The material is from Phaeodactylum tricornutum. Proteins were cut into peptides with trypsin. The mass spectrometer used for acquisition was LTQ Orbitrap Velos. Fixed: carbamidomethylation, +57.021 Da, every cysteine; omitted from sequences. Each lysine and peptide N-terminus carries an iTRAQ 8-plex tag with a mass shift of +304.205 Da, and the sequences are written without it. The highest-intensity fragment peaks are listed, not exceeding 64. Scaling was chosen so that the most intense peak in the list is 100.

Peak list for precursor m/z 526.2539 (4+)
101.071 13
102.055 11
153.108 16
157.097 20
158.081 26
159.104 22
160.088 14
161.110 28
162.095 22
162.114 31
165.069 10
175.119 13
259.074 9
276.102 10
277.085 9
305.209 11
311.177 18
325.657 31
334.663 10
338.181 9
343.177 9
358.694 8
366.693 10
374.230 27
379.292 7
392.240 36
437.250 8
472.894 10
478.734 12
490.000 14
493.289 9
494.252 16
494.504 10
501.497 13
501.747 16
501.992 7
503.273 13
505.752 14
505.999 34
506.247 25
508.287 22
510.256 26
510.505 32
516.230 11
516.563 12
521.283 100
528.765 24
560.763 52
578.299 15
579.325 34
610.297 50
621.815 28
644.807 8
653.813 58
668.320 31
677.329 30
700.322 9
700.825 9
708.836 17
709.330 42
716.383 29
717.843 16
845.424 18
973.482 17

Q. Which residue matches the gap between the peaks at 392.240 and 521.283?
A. For a gap of 129.043, the match is glutamate (E), with residue mass 129.043.

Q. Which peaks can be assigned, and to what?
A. [(175.119, "y1"), (338.181, "y2"), (437.250, "y3"), (508.287, "y4"), (579.325, "y5"), (716.383, "y6"), (358.694, "y6^2+"), (845.424, "y7"), (973.482, "y8"), (560.763, "y9^2+"), (610.297, "y10^2+"), (653.813, "y11^2+"), (717.843, "y12^2+"), (392.240, "b1"), (521.283, "b2"), (668.320, "b3"), (478.734, "y8-17^2+"), (528.765, "y9-64^2+"), (578.299, "y10-64^2+"), (621.815, "y11-64^2+"), (644.807, "y11-18^2+"), (708.836, "y12-18^2+"), (709.330, "y12-17^2+"), (503.273, "b2-18"), (493.289, "a2"), (510.256, "precursor-64^4+"), (259.074, "internal EM(ox)-18"), (276.102, "internal M(ox)Q"), (277.085, "internal EM(ox)"), (101.071, "immonium Q"), (102.055, "immonium E"), (510.505, "precursor-64^4+ isotope")]

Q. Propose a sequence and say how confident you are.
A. SEM(ox)QSVM(ox)QEHAAVYR
How sure: 0.99
Could also be: none close

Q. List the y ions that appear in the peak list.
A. y1, y2, y3, y4, y5, y6, y7, y8, y9, y10, y11 and y12.

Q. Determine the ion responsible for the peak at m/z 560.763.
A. The identity of the m/z 560.763 peak is y9^2+: the last 9 residues (MQEHAAVYR), charge 2+.